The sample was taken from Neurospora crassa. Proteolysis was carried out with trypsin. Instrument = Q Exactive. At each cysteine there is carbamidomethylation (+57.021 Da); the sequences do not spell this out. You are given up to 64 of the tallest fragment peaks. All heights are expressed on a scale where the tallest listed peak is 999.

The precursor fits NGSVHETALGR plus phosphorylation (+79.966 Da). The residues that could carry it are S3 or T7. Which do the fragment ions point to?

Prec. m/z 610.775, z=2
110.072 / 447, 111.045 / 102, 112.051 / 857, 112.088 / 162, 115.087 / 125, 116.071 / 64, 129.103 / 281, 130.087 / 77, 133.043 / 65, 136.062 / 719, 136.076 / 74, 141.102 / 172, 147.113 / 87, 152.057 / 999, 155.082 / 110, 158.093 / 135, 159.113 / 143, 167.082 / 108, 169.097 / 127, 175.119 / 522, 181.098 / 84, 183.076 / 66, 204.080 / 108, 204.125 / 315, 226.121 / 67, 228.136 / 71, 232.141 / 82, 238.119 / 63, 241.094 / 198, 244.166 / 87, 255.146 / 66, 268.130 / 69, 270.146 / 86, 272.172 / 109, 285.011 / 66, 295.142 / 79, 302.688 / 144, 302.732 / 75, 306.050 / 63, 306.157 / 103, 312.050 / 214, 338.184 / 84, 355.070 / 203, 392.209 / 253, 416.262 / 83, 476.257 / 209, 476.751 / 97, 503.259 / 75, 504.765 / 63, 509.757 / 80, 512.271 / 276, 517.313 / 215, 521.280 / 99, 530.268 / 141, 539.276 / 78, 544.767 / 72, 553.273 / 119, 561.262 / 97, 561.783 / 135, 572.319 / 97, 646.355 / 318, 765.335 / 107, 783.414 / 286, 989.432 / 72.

The site of modification is S3; the peptide is NGS[Phospho]VHETALGR. Fits S3, not T7: y7++ at 392.209, y6 at 646.355 and y7 at 783.414.

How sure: 0.99
Identified fragments: {"imm(H)": 110.072, "imm(R-NH3)": 112.088, "y1-NH3": 158.093, "y1": 175.119, "y2": 232.141, "b3-H3PO4": 241.094, "y7++": 392.209, "y4": 416.262, "y9-H3PO4++": 476.257, "y10-H3PO4++": 504.765, "y5": 517.313, "p-H3PO4++": 561.783, "y6": 646.355, "y7": 783.414}